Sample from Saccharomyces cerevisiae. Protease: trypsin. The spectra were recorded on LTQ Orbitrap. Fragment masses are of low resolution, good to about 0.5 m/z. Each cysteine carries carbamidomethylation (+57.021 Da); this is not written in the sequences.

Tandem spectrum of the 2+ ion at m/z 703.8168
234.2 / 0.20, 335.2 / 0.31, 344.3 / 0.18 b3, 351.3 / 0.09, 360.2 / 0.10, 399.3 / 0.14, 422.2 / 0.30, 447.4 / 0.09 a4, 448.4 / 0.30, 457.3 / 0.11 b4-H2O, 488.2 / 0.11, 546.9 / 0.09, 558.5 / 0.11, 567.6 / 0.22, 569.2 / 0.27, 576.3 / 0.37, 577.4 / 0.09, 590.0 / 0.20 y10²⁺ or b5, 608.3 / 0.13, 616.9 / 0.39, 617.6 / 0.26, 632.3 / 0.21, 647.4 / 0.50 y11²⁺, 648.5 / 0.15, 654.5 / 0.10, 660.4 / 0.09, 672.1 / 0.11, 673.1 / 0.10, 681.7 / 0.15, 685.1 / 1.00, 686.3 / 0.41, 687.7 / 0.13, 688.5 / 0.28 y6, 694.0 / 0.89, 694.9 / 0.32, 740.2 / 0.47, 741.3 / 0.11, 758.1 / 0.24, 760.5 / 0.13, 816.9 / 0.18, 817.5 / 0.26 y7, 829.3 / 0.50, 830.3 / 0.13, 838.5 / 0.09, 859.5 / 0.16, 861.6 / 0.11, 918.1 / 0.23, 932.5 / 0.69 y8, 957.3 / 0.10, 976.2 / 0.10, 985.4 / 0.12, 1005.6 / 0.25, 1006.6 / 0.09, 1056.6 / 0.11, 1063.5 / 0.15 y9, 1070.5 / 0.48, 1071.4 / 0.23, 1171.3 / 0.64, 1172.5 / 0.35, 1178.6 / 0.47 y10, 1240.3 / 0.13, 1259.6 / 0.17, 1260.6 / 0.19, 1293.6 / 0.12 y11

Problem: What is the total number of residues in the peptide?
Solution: Residue count: 12.

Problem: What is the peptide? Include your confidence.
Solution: IDDMDELM(ox)AGFK(+6)
ID confidence: 0.99

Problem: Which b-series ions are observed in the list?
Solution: b3.